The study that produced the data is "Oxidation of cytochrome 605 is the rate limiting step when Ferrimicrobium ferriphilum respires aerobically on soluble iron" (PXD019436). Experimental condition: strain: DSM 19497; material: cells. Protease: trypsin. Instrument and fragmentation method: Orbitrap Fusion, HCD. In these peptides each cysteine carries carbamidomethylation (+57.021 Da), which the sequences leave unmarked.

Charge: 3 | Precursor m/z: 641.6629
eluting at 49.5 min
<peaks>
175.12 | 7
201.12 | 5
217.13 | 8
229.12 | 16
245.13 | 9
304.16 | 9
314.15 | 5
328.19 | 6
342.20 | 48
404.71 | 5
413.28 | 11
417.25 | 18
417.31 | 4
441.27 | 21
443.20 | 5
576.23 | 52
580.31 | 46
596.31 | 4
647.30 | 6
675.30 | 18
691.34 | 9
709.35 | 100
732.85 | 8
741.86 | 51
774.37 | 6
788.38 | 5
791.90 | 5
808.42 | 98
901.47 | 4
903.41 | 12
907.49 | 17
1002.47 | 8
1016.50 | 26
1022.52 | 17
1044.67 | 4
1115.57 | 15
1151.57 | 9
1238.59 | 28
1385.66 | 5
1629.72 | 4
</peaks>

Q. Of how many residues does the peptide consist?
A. Length: 16 residues.

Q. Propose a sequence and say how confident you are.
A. LDIVPFSEDVVEYLER - 0.99

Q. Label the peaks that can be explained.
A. y1+ (175.12), y2+ (304.16), y3+ (417.25), y4+ (580.31), y5+ (709.35), y6+ (808.42), y6++ (404.71), y7+ (907.49), y8+ (1022.52), y9+ (1151.57), y10+ (1238.59), y11+ (1385.66), y12++ (741.86), b2+ (229.12), b3+ (342.20), b4+ (441.27), b8+ (901.47), b9+ (1016.50), b10+ (1115.57), y5-H2O+ (691.34), y12-H2O++ (732.85), a2+ (201.12), a4+ (413.28), int(PF-CO) (217.13), int(PF) (245.13), int(DIV) (328.19), int(PFSED) (576.23), int(PFSEDV) (675.30)

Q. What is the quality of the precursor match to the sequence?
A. The calculated m/z comes out at 641.6630, for an error of -0.2 ppm.

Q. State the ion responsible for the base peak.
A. Ion: y5+. m/z: 709.35. Corresponds to the last 5 residues (EYLER), charge 1+.